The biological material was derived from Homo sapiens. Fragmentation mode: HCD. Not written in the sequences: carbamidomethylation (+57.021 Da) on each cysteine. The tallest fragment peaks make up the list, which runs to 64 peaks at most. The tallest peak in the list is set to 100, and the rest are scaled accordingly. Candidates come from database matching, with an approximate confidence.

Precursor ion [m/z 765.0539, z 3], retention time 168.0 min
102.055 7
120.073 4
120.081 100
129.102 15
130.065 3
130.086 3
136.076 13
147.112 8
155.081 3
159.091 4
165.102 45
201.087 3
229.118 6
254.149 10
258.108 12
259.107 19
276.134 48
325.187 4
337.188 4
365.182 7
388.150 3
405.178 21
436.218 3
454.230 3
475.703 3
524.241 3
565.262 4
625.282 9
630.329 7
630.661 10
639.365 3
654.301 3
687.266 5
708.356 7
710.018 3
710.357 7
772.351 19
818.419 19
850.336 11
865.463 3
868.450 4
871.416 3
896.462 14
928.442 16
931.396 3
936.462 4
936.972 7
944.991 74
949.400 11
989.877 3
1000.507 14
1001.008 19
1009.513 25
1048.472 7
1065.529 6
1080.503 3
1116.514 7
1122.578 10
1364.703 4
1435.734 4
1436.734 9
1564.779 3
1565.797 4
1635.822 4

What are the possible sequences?
FQEPGVAEAELEQNLSRTFK
ID confidence: confident, 99%

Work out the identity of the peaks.
102.055 immonium E; 120.081 immonium F; 129.102 y1-H2O; 130.086 y1-NH3; 147.112 y1; 155.081 int. PG; 201.087 int. AE; 254.149 int. PGV; 258.108 int. QE; 259.107 b2-NH3; 276.134 b2; 325.187 int. PGVA; 388.150 b3-NH3; 405.178 b3; 454.230 int. PGVAE; 630.329 y17³⁺; 630.661 y17³⁺ M+1; 818.419 y14²⁺; 896.462 y16²⁺; 936.462 y17-NH3²⁺; 944.991 y17²⁺; 1000.507 b18²⁺; 1001.008 y18-NH3²⁺; 1009.513 y18²⁺; 1065.529 b19-NH3²⁺; 1122.578 y9; 1364.703 y11; 1435.734 y12; 1564.779 y13; 1635.822 y14